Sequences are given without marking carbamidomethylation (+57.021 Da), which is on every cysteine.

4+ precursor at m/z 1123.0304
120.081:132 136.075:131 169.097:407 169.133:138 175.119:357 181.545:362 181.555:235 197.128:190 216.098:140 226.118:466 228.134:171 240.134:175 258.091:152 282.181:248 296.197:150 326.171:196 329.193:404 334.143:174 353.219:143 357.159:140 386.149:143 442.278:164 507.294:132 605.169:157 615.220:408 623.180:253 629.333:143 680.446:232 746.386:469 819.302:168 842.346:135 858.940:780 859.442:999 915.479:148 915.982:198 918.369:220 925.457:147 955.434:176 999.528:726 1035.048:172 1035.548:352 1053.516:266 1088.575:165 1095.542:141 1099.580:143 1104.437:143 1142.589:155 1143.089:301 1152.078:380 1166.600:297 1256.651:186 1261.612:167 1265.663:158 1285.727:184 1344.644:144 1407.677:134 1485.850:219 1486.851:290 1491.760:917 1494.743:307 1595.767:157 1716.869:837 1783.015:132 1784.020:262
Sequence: EMDSCPVVGEFPCQNDINLSQAPALPQPEVIQNMTEFKR
Posterior probability: 90%
Other possibilities: -
Modified residues: only the fixed ones
Intensity explained: 60%
Cleavages seen: 15 of 38
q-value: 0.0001
Protein match: Insulin-degrading enzyme (IDE, P14735)
Observed mass: 4488.092 Da
Stretches of unproven order: E1-C5, P6-V7, G9-E10, F11-L19, S20-Q21, P23-A24, P26-Q27, P28-E29, N33-K38
Fragment ions: 120.081 immonium F, 175.119 y1, 240.134 internal APA, 282.181 internal PAL, 296.197 internal PVV, 326.171 internal PEV, 353.219 internal PVVG, 357.159 internal CPV, 386.149 internal PCQ, 507.294 internal PALPQ, 605.169 b5-H2O, 615.220 internal PCQND, 623.180 b5, 629.333 internal PVVGEF, 746.386 y12^2, 819.302 b7, 858.940 y14^2, 859.442 y14^2 iso1, 915.479 y15^2, 915.982 y15^2 iso1, 918.369 b8, 925.457 y7, 999.528 y17^2, 1035.048 y18^2, 1035.548 y18^2 iso1, 1053.516 y8, 1104.437 b10, 1142.589 y20^2, 1143.089 y20^2 iso1, 1166.600 y9, 1265.663 y10, 1491.760 y12, 1716.869 y14

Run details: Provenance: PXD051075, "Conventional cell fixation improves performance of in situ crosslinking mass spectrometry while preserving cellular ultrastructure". The study covers Escherichia coli and Homo sapiens. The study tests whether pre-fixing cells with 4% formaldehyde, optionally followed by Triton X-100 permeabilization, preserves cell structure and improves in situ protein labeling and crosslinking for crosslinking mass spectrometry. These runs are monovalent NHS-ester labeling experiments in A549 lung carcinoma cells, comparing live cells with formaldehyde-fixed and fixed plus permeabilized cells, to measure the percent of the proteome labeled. Digestion protease: trypsin. Which instrument and fragmentation? Orbitrap Eclipse and HCD.